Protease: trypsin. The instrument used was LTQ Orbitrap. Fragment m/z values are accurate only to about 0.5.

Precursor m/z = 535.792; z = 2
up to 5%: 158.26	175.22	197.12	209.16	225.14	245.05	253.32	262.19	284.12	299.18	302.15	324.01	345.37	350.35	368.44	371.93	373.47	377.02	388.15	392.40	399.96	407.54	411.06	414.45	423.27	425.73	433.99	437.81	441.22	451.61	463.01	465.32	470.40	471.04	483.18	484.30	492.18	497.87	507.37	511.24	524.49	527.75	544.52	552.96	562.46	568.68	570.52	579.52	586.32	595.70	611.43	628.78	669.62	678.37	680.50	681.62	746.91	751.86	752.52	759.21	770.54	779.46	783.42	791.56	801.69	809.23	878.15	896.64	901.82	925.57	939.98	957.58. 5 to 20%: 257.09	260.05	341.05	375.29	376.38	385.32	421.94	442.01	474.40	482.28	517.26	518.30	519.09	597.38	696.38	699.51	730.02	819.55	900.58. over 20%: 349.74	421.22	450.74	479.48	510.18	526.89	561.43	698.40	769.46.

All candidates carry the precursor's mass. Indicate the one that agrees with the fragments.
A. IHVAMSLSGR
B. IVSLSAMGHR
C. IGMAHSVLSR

C - IGMAHSVLSR. Totals of matched b and y ions: 11 for A, 5 for B and 21 for C.

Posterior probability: 99%
Explained peaks:
- y1, 175.22
- y2, 262.19
- y3, 375.29
- y4, 474.40
- y5, 561.43
- y6, 698.40
- y6(2+), 349.74
- y7, 769.46
- y7(2+), 385.32
- y8, 900.58
- y8(2+), 450.74
- y9, 957.58
- y9(2+), 479.48
- b3, 302.15
- b5, 510.18
- b6, 597.38
- b7, 696.38
- b9, 896.64
- y6-H2O, 680.50
- b3-H2O, 284.12
- b5-H2O, 492.18
- b7-H2O, 678.37
- a5, 482.28
- precursor-H2O(2+), 526.89
- b5+i, 511.24
- y5+i, 562.46
- y6-H2O+i, 681.62
- y6+i, 699.51
- y7+i, 770.54